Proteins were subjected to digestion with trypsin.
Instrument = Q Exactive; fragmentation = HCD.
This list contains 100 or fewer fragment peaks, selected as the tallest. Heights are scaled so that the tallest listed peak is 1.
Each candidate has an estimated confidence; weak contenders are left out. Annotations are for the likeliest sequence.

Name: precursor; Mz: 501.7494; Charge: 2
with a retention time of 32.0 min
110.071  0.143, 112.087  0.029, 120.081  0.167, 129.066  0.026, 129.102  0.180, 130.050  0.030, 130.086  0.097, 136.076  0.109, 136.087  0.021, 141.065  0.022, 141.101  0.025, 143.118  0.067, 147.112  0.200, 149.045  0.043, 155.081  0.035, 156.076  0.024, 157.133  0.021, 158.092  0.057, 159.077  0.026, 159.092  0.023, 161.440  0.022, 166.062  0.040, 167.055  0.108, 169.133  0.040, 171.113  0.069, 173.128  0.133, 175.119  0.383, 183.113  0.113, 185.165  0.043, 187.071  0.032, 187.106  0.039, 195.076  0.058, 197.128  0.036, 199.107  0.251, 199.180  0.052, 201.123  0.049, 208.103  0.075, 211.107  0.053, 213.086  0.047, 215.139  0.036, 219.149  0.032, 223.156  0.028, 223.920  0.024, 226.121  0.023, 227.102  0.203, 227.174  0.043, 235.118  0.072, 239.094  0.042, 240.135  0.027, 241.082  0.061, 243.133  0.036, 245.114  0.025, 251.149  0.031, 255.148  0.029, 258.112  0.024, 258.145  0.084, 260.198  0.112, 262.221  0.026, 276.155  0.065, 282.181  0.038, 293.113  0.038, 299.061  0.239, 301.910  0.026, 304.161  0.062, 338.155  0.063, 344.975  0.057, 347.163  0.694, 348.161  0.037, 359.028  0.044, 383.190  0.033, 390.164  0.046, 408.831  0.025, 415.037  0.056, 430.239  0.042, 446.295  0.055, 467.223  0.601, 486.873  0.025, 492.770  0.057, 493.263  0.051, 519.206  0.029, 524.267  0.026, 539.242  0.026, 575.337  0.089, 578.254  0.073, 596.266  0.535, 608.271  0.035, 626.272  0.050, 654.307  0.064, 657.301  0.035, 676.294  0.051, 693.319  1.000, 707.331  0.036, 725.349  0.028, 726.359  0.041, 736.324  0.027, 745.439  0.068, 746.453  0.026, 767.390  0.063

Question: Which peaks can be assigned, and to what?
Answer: {"imm R-NH3": 112.09, "imm Y": 136.08, "y(1)-NH3": 158.09, "int(VP-CO)": 169.13, "y(1)": 175.12, "a(2)": 183.11, "int(VP)": 197.13, "int(PE-CO)": 199.11, "b(2)": 211.11, "int(PE)": 227.10, "a(3)": 282.18, "int(EY)": 293.11, "y(2)": 304.16, "y(5)-H2O++": 338.16, "y(5)++": 347.16, "int(PEY)": 390.16, "y(3)": 467.22, "int(PEYE)": 519.21, "y(4)-H2O": 578.25, "y(4)": 596.27, "y(5)-NH3": 676.29, "y(5)": 693.32}

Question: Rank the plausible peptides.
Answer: (-17.03)-QVVPEYER - high, 99%

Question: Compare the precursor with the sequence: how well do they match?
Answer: m/z (calc) = 501.7482; error = +2.4 ppm.

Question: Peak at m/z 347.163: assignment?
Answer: The peak at m/z 347.163 belongs to y(5)++, i.e. the last 5 residues (PEYER), charge 2+.

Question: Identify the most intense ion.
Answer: mz=693.319; ion=y(5); description=the last 5 residues (PEYER), charge 1+